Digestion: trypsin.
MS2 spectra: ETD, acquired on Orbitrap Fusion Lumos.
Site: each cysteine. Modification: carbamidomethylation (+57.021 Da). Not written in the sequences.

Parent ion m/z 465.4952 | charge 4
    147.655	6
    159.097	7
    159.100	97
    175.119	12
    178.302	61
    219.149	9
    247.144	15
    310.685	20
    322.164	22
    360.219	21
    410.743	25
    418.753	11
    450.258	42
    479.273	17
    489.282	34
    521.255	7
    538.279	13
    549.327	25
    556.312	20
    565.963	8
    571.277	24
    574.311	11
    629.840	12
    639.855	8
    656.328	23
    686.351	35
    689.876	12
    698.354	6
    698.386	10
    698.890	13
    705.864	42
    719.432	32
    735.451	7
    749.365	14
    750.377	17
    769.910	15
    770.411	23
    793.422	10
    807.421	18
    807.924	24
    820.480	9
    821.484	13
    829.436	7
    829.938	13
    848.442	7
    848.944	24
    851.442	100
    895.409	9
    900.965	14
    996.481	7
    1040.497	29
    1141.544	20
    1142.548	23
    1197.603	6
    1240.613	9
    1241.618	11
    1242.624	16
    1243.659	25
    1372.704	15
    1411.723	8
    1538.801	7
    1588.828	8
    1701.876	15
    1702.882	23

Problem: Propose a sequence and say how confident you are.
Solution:
1. FVPQEMGPHTVAVKYR (prob. 99%)

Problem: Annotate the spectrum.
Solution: 851.442 (c(15)++), 159.100 (z(1)), 705.864 (c(13)++), 450.258 (z(3)), 686.351 (z(12)++), 489.282 (c(4)), 719.432 (z(6)), 1040.497 (c(9)), 410.743 (z(7)++), 549.327 (z(4)), 1243.659 (z(11)+H), 571.277 (c(10)++), 770.411 (c(14)++ M+1), 1702.882 (c(15) M+1), 656.328 (c(12)++), 1142.548 (c(10) M+1), 322.164 (z(2)), 360.219 (z(6)++), 310.685 (z(5)++), 1141.544 (c(10)), 556.312 (z(10)++), 479.273 (z(8)++), 750.377 (z(13)++), 1242.624 (c(11) M+2), 1701.876 (c(15)), 769.910 (c(14)++), 1372.704 (z(12)+H), 749.365 (c(6)), 821.484 (z(7)+H), 175.119 (y(1)), 1241.618 (c(11) M+1), 1240.613 (c(11)), 820.480 (z(7)), 565.963 (z(15)+++), 1538.801 (c(14)), 735.451 (y(6)), 848.442 (z(15)++)

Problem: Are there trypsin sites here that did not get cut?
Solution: missed=1; after K14.

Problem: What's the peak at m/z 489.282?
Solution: m/z 489.282 is identified as c(4), representing the first 4 residues (FVPQ), charge 1+.